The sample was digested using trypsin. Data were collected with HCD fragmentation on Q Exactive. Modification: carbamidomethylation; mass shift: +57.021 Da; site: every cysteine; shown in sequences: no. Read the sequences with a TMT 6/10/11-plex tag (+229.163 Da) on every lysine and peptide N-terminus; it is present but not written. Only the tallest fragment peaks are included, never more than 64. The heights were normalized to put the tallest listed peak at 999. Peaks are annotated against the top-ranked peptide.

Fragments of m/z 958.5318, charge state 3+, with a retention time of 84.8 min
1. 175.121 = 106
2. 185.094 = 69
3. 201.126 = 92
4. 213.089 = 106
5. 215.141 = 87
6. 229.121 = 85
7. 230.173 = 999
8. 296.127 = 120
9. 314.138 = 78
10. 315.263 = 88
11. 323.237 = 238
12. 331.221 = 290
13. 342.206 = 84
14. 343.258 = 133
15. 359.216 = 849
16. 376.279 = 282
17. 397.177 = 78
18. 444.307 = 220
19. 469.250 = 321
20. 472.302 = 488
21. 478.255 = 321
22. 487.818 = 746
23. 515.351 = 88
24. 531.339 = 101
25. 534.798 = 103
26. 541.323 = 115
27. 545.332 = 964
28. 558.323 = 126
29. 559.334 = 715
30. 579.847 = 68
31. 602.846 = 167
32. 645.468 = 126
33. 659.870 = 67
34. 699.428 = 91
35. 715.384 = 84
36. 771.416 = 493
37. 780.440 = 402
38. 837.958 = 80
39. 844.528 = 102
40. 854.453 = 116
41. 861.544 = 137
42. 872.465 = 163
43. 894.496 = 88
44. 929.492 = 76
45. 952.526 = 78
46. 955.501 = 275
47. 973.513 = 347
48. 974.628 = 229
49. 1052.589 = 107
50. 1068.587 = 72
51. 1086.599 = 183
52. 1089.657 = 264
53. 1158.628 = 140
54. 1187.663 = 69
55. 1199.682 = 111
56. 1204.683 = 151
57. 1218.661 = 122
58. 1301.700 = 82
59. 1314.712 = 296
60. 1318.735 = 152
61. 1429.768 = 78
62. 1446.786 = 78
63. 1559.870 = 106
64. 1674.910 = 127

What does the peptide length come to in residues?
Residue count: 21.

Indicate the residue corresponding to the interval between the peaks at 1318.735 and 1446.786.
Gap 128.051: glutamine (Q), residue mass 128.059.

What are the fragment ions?
y1 +K (376.279), y3 +LR (645.468), y3++ (323.237), y5 +SE (861.544), y6 +I (974.628), y6++ (487.818), y7 +D (1089.657), y7++ (545.332), y8 +N(+0.98) (1204.683), y8++ (602.846), y9 +N (1318.735), y9++ (659.870), y10 +Q (1446.786), y11 +L (1559.870), y11++ (780.440), y12 +D (1674.910), y12++ (837.958), y13++ +L (894.496), b1 +E (359.216), b2 +I (472.302), b3 +S (559.334), b5 +PD (771.416), b6 +T (872.465), b7 +T (973.513), b8 +L (1086.599), b9 +L (1199.682), b10 +D (1314.712), y2-NH3 (515.351), y8-NH3 (1187.663), y9-NH3 (1301.700), y10-NH3 (1429.768), y10-NH3++ (715.384), b3-H2O (541.323), b6-H2O (854.453), b7-H2O (955.501), b8-H2O (1068.587), a1 (331.221), a2 (444.307), a3 (531.339), p-H2O+++ (952.526), int. SP (185.094), int. IS (201.126), int. PD (213.089), int. TL (215.141), int. LD (229.121), int. PDT-H2O (296.127), int. PDT (314.138), int. LLD (342.206), whole tag (230.173)

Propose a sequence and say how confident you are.
EISPDTTLLDLQNN(+0.98)DISELRK
Probability correct: 99%
Other possibilities: none

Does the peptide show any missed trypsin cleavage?
The sequence shows 1: after R20.

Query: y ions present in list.
y1, y3, y5, y6, y7, y8, y9, y10, y11, y12 and y13.

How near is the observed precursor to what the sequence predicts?
Using the theoretical m/z of 958.5218, one obtains an error of +10.4 ppm.